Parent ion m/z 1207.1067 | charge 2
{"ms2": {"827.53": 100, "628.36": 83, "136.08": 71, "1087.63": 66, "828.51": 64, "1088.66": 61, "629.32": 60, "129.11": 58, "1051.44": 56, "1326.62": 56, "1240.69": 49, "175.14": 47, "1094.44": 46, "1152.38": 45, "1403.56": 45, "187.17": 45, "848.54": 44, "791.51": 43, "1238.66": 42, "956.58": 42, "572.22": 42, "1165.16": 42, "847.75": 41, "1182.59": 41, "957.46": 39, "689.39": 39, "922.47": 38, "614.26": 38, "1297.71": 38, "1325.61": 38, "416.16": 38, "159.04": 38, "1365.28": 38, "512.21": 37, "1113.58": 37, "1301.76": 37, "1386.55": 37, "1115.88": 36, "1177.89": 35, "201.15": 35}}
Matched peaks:
* 175.14 = y1+ +R
* 827.53 = y7+
* 956.58 = y8+ +E
* 1087.63 = y9+ +M
* 187.17 = b2+ +SV
* 416.16 = b4+ +DN
* 1113.58 = b11+
* 1326.62 = b13+ +NV
* 159.04 = a2+
* 828.51 = y7+ 13C
First choice: SVDNLSCPSPLNVMEPVTELIR
Probability: 90%
Next best: -
Elemental formula: C103H173N27O35S2 | Calculated monoisotopic mass: 2412.2029 Da | Bonds covered: 7 of 21 | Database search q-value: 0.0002 | From protein: Protein ITPRID2 (Itprid2, Q922B9) | Protein's organism: Mus musculus | Precursor neutral mass: 2412.199 Da

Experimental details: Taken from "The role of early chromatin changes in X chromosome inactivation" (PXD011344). The sample under study is from Mus musculus. Recorded for this sample: strain: TX1072 female embryonic stem cell line or derived clone; material: embryonic stem cell nuclear extract; extract: anti-FLAG immunoprecipitation, on-bead digest. Digestion protease: trypsin. These are HCD spectra acquired on Orbitrap Fusion. The fragment scans are low resolution (about ±0.5 m/z).